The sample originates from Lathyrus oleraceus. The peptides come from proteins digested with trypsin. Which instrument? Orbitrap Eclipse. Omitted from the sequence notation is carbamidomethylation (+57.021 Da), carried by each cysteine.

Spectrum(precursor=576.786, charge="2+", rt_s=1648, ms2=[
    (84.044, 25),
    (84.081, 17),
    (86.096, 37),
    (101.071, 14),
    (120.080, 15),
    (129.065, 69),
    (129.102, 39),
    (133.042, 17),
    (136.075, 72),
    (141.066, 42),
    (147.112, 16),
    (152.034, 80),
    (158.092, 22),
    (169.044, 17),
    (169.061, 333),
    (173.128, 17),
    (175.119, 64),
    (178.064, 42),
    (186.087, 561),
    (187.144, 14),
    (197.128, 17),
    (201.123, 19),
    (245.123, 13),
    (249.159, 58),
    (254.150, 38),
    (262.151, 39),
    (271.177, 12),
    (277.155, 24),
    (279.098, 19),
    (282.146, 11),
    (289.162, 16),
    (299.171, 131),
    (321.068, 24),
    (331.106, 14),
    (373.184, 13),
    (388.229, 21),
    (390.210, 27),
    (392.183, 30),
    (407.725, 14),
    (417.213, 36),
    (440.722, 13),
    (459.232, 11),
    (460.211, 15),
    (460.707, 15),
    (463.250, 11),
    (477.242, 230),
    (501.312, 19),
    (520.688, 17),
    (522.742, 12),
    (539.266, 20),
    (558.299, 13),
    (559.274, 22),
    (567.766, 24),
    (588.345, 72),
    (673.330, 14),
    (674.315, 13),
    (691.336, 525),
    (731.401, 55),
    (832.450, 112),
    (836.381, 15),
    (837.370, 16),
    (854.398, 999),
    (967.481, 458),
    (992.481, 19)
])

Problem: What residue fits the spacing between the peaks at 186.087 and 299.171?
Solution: Gap of 113.084 observed, consistent with residue mass 113.084 for leucine or isoleucine (L/I).

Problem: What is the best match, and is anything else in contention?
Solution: GQIYDVSQSR (firm, 99%)

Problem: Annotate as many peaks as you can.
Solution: imm(Q-NH3) = 84.04, imm(L/I) = 86.10, imm(Q) = 101.07, imm(Y) = 136.08, a2 = 158.09, b2-NH3 = 169.06, y1 = 175.12, b2 = 186.09, y2-NH3 = 245.12, internal IY-CO = 249.16, y2 = 262.15, a3 = 271.18, internal IY = 277.16, internal YD = 279.10, b3-NH3 = 282.15, b3 = 299.17, y3-NH3 = 373.18, y3 = 390.21, internal IYD = 392.18, y4-H2O = 459.23, y4-NH3 = 460.21, y4 = 477.24, y9-H2O++ = 539.27, y5-H2O = 558.30, y6-H2O = 673.33, y6-NH3 = 674.32, y6 = 691.34, y7-H2O = 836.38, y7-NH3 = 837.37, y7 = 854.40, y8 = 967.48

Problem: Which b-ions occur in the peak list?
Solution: b2 and b3.